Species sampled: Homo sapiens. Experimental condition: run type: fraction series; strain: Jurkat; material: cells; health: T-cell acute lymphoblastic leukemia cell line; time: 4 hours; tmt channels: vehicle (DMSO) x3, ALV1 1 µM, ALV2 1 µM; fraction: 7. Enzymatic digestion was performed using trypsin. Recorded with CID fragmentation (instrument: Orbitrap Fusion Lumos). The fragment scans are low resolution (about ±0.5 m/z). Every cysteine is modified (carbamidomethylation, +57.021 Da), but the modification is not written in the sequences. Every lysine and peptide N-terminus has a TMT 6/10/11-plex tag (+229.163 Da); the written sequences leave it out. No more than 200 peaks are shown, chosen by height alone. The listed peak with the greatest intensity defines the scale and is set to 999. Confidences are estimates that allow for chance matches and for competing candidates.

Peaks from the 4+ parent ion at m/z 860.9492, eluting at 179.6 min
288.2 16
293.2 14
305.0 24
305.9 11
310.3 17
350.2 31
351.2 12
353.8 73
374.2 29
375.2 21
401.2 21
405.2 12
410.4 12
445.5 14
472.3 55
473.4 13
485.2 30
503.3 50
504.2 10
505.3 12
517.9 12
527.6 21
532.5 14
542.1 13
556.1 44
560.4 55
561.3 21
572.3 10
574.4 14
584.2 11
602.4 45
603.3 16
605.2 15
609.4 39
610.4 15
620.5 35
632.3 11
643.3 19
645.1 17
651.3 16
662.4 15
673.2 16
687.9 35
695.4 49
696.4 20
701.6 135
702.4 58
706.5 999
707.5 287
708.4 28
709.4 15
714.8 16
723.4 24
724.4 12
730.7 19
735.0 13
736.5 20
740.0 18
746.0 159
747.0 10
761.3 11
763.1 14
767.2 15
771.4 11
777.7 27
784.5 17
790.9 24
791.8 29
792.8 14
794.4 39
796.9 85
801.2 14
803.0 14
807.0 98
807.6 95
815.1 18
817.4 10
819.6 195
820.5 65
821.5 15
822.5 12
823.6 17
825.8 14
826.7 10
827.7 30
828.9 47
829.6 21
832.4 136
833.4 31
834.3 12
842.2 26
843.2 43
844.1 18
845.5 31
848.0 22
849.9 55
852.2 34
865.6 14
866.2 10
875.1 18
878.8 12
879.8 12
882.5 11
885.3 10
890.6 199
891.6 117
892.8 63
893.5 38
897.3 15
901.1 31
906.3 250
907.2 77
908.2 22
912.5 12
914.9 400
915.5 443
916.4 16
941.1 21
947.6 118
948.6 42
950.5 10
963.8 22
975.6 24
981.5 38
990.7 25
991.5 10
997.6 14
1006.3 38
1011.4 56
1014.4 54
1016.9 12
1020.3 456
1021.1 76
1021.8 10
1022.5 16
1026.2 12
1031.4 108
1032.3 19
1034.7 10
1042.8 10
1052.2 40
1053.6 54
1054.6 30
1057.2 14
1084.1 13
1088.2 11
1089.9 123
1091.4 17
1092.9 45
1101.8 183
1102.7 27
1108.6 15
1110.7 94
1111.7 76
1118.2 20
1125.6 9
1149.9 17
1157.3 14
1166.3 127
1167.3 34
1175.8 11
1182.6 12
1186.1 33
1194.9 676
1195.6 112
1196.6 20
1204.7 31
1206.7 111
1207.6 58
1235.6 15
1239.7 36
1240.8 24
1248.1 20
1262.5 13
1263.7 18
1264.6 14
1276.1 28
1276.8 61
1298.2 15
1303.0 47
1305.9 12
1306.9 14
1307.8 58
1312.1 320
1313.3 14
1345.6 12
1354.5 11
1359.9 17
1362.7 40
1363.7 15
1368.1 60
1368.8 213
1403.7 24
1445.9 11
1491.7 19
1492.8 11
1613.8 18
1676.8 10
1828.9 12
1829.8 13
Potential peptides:
1) TTGIVMDSGDGVT[Formyl]HTVPIYEGYALPHAILR (weak, 60%)
2) TTGIVMDS[Formyl]GDGVTHTVPIYEGYALPHAILR (very weak, 25%)
Neutral mass: 3439.768 Da
Explained peaks for the leading candidate:
- 353.8: y6++
- 401.2: y3
- 602.4: b4
- 603.3: b4 iso1
- 609.4: y5
- 610.4: y5 iso1
- 701.6: b5
- 702.4: b5 iso1
- 706.5: y6
- 707.5: y6 iso1
- 746.0: y20+++
- 807.0: y14++
- 819.6: y7
- 820.5: y7 iso1
- 832.4: y23+++ or b6
- 890.6: y8
- 891.6: y8 iso1
- 906.3: b16-H2O++
- 947.6: b7
- 948.6: b7 iso1
- 975.6: y17++
- 1020.3: b18++
- 1053.6: y9
- 1054.6: y9 iso1
- 1089.9: y19++ or b29+++
- 1101.8: b19++
- 1110.7: y10
- 1111.7: y10 iso1
- 1166.3: b20++
- 1194.9: b21++
- 1206.7: b10
- 1207.6: b10 iso1
- 1239.7: y11
- 1240.8: y11 iso1
- 1276.1: b22++
- 1312.1: b23++
- 1362.7: b12
- 1363.7: b12 iso1